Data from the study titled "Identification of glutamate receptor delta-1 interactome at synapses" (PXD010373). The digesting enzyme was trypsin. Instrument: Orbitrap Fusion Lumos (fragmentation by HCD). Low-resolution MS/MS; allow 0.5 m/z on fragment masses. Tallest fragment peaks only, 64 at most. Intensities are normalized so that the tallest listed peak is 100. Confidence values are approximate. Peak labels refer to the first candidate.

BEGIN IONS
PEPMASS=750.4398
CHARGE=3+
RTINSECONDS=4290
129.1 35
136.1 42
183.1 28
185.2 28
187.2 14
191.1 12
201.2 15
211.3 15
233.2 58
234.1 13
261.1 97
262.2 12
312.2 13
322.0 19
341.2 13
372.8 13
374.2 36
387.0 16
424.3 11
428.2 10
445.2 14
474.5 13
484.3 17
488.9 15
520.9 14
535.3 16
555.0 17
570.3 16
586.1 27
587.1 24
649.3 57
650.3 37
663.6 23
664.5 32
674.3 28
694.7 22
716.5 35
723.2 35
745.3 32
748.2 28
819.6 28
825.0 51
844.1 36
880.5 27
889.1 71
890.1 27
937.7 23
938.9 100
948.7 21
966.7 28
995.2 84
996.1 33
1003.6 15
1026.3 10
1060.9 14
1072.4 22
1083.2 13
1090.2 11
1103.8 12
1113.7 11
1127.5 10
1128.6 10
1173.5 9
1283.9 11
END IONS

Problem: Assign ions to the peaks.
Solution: 129.1: y1-H2O, 136.1: immonium Y, 233.2: a2, 261.1: b2, 374.2: b3, 424.3: y3, 535.3: y4-NH3, 586.1: b10²⁺, 649.3: y5, 748.2: y6, 819.6: y7, 825.0: y14²⁺, 889.1: y15²⁺, 938.9: y16²⁺, 966.7: y8, 995.2: y17²⁺, 1283.9: b11

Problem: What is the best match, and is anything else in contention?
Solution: {"LFLVQLQEKALFAVPKNYK": "99%"}

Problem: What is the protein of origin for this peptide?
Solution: Cleavage and polyadenylation specificity factor subunit 5 (Nudt21, Q9CQF3), residues 174 to 192.

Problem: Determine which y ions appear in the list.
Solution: y3, y5, y6, y7, y8, y14, y15, y16 and y17.